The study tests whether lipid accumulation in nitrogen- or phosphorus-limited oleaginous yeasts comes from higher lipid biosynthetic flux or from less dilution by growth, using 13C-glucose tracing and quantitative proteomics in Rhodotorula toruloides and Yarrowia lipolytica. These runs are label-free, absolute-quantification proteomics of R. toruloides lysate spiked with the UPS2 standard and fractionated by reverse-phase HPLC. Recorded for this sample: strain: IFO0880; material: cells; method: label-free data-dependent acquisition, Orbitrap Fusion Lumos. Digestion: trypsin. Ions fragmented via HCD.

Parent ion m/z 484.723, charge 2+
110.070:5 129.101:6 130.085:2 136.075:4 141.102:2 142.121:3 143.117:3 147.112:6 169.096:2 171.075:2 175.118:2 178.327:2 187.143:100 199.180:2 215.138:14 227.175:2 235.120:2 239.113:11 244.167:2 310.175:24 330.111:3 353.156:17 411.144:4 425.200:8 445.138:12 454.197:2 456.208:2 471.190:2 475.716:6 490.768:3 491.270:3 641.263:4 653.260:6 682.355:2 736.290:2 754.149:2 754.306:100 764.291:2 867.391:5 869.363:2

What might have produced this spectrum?
TITC(nem)DYK 0.99

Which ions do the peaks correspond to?
y1-18 at 129.10, y1-17 at 130.09, Y immonium at 136.08, y1 at 147.11, a2 at 187.14, b2 at 215.14, y2 at 310.18, internal TC(nem) at 330.11, y3 at 425.20, internal TC(nem)D at 445.14, precursor-18(2+) at 475.72, b5-18 at 641.26, y4 at 653.26, y5-18 at 736.29, y5 at 754.31, y6 at 867.39

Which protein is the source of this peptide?
3,4-dihydroxy-2-butanone 4-phosphate synthase (Rt10032_c01g0456, A0A511K7W6, Rhodotorula toruloides), residues 138 to 144 (not unique: other genes encoding it, 2).

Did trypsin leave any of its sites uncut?
There are none.

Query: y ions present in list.
y1, y2, y3, y4, y5 and y6.